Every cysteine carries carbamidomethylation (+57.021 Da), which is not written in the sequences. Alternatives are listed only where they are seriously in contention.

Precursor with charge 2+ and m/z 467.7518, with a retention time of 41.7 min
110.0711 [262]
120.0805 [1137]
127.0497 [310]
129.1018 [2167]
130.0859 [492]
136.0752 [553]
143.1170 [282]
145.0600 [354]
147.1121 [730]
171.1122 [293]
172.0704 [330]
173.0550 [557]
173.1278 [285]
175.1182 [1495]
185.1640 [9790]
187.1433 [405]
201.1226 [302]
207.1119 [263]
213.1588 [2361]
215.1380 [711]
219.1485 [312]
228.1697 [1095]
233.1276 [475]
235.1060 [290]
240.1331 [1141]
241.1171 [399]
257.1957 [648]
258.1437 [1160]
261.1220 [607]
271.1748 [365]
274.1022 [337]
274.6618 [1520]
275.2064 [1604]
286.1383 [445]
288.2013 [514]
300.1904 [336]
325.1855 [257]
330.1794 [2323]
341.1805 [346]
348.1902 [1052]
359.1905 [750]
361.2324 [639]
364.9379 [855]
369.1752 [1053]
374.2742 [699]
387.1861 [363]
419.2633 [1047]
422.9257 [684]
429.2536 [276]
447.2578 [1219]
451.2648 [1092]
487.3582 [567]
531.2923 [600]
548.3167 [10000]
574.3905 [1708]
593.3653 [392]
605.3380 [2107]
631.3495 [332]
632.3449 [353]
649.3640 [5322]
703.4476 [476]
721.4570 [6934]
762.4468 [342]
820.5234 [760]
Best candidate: N[Deamidated]GITPYLR - confident
Modified residues: deamidation on N1
Precursor mass error: -3.1 ppm
Backbone bonds with an ion: 6 of 7
Protein match: E3 ubiquitin-protein ligase UBR1 (UBR1, Q8IWV7)
Protein positions: 1503-1510
Taxon: Homo sapiens
Residues the ladder does not order: N1-G2
Identified fragments:
175.1182 y1
288.2013 y2
451.2648 y3
548.3167 y4
274.6618 y4++
649.3640 y5
325.1855 y5++
762.4468 y6
173.0550 b2
286.1383 b3
387.1861 b4
271.1748 y2-NH3
531.2923 y4-NH3
631.3495 y5-H2O
369.1752 b4-H2O
145.0600 a2
258.1437 a3
359.1905 a4
136.0752 Y immonium

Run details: The sample derives from Homo sapiens. Digestion: trypsin. Frag. method: HCD.